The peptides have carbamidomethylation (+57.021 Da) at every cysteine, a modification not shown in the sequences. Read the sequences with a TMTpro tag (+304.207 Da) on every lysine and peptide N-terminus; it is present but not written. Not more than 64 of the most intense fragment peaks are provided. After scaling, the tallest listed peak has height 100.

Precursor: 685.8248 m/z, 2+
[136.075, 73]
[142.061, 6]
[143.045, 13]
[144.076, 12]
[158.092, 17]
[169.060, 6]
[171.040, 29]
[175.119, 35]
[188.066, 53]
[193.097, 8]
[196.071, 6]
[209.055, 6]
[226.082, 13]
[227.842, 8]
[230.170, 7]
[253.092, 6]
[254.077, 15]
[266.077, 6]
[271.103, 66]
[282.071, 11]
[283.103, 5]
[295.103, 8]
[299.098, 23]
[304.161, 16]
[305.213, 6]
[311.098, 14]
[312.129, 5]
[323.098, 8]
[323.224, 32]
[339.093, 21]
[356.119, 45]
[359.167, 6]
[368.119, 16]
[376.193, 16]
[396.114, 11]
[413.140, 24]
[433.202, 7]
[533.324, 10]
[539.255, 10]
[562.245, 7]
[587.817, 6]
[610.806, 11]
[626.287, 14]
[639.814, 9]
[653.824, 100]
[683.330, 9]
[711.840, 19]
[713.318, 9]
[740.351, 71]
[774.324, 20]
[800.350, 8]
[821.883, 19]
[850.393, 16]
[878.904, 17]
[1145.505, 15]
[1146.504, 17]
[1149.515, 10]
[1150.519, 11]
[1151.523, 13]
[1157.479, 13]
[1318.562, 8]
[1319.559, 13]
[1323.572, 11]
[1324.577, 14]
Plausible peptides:
1. LDM[Oxidation]EEEER [strong, 90%]
Mods: oxidation on M3 | Formula: C49[13C]7H92N12[15N]2O23S | Cleavages seen: 5 of 7 | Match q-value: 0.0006 | Source protein: Kinesin-like protein KIF3A (KIF3A, Q9Y496) | Neutral mass: 1369.635 Da | Residues the ladder does not order: L1-D2, M3-E4
Fragment ions:
158.09 y1-NH3
175.12 y1
304.16 y2
305.21 cleaved tag
433.20 y3
533.32 b2
562.25 y4
653.82 prec-CH4SO++
774.32 y6-CH4SO

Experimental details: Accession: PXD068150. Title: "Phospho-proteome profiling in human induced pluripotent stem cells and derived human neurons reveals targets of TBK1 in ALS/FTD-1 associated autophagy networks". Organism(s): Homo sapiens. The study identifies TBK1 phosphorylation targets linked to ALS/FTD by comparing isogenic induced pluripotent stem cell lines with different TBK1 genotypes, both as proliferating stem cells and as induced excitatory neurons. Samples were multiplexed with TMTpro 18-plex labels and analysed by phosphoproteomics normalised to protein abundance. Sample conditions: method: TMTpro 18-plex, Orbitrap HCD MS2. The sample was digested using trypsin. Fragmentation used: HCD.